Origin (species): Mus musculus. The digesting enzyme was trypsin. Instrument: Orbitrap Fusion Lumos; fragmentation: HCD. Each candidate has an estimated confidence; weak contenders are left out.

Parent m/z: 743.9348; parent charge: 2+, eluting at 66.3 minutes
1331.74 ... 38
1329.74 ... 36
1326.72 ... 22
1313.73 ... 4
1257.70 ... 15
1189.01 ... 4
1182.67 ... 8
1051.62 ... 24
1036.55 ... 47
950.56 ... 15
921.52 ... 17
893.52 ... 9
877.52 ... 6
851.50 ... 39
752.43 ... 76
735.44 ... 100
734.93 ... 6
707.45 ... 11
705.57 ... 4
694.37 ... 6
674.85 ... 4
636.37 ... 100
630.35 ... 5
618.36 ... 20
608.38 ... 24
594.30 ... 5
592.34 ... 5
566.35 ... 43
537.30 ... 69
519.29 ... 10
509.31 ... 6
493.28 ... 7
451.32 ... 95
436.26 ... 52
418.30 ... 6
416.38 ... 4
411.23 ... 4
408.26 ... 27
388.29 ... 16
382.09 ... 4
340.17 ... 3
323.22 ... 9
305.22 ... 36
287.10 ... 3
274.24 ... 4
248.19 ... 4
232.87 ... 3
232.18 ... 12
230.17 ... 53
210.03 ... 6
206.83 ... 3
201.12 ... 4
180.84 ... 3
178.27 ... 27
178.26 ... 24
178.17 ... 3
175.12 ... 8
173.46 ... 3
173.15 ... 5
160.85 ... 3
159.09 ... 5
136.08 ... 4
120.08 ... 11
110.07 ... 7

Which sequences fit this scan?
[+304.2071]-MTVVWDK[+304.2071], high, 99%

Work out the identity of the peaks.
451.32	y(1) +K[+304.2071]
566.35	y(2) +D
752.43	y(3) +W
851.50	y(4) +V
950.56	y(5) +V
1051.62	y(6) +T
436.26	b(1) +[+304.2071]-M
537.30	b(2) +T
636.37	b(3) +V
735.44	b(4) +V
921.52	b(5) +W
1036.55	b(6) +D
519.29	b(2)-18
618.36	b(3)-18
408.26	a(1)
509.31	a(2)
608.38	a(3)
707.45	a(4)
893.52	a(5)
734.93	p-18^2+
201.12	internal-TV
159.09	immonium W
305.22	tag ion

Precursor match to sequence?
Theoretical m/z 743.9328; mass error +2.7 ppm.